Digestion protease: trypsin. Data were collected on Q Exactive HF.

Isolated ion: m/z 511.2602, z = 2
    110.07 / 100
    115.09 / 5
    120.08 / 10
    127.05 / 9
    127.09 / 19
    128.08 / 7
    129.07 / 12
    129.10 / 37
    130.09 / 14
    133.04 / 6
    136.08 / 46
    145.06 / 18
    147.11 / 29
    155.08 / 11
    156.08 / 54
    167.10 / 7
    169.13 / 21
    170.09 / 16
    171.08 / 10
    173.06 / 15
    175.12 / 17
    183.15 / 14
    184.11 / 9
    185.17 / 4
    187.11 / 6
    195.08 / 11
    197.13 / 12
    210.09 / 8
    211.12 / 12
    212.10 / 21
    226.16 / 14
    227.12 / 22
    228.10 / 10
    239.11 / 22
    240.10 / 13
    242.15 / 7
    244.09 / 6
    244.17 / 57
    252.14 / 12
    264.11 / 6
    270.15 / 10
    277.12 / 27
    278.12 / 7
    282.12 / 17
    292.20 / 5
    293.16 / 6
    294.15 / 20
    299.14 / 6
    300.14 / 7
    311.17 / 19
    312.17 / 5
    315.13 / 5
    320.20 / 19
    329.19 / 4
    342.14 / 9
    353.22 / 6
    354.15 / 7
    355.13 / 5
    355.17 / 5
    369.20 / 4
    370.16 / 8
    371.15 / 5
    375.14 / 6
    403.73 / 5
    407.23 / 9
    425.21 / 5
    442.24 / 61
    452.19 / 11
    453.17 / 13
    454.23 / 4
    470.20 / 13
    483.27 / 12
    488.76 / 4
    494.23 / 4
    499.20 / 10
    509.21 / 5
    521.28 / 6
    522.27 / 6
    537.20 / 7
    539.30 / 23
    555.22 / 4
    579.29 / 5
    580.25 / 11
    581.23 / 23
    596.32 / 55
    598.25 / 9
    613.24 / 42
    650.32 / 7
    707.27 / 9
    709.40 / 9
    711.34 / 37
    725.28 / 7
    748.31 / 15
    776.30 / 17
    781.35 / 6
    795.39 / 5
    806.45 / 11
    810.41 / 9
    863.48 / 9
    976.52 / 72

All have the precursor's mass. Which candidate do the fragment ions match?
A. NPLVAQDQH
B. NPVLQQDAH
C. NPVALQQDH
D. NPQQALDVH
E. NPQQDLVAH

Candidate B. b and y ion matches: 5 for A, 11 for B, 6 for C, 4 for D and 6 for E.

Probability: 0.99
Fragment ions:
ion	m/z
immonium H	110.07
y1	156.08
a2	184.11
b2-NH3	195.08
b2	212.10
y2	227.12
b3-H2O	293.16
b3-NH3	294.15
b3	311.17
internal QDA	315.13
y3	342.14
b4-NH3	407.23
y4-H2O	452.19
y4-NH3	453.17
y8 2+	454.23
y4	470.20
y5-H2O	580.25
y5-NH3	581.23
y5	598.25
y6	711.34
b7	795.39
y7	810.41